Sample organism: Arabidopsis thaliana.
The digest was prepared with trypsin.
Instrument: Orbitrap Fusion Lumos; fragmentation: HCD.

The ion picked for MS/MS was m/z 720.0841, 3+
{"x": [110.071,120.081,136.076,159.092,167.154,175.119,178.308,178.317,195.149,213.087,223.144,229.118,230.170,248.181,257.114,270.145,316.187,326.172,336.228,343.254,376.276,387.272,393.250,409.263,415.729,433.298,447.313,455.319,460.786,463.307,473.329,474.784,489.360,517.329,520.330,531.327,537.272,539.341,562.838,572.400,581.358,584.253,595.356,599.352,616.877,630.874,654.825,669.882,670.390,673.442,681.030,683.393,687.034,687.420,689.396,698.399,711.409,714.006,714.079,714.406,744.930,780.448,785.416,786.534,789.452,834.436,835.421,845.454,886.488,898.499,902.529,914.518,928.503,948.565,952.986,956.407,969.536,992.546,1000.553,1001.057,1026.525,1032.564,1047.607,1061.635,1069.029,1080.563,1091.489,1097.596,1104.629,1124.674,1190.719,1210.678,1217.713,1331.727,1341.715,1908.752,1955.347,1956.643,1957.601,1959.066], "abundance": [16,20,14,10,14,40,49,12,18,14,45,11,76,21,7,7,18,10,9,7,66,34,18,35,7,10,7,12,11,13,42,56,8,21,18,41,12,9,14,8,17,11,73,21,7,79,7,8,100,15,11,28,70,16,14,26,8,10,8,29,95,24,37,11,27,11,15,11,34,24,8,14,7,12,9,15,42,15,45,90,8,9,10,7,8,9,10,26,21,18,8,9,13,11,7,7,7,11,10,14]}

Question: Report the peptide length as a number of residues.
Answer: Its length is 15 residues.

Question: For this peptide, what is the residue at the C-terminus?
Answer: R, arginine.

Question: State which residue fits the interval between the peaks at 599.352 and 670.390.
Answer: The gap equals 71.038 and corresponds to alanine (A), which has a residue mass of 71.037.

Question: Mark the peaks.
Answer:
  175.119 y1
  213.087 internal-PD
  229.118 internal-ID
  230.170 intact tag
  326.172 internal-PDI
  336.228 b2-NH3++
  387.272 y3
  409.263 b3++
  474.784 b4++
  531.327 b5++
  595.356 b6++
  599.352 y5
  630.874 b7++
  670.390 y6
  687.420 b8++
  714.079 p-H2O+++
  714.406 p-NH3+++
  744.930 b9++
  780.448 b10++
  785.416 y7
  886.488 b12++
  898.499 y8
  914.518 y14++
  948.565 b4
  969.536 y9
  1061.635 b5
  1080.563 y10-NH3
  1097.596 y10
  1210.678 y11
  1341.715 y12

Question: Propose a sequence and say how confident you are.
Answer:
1) (tmt)-TK(tmt)EMIQAIDAPDIVR	secure

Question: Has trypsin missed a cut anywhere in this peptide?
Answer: Uncut after K2; total 1.

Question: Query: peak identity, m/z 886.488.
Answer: mz=886.488; ion=b12++; description=the first 12 residues (TKEMIQAIDAPD), charge 2+

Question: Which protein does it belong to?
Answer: Probable plastid-lipid-associated protein 8, chloroplastic (PAP8, Q941D3), residues 144 to 158 (other genes whose proteins hold it: 2).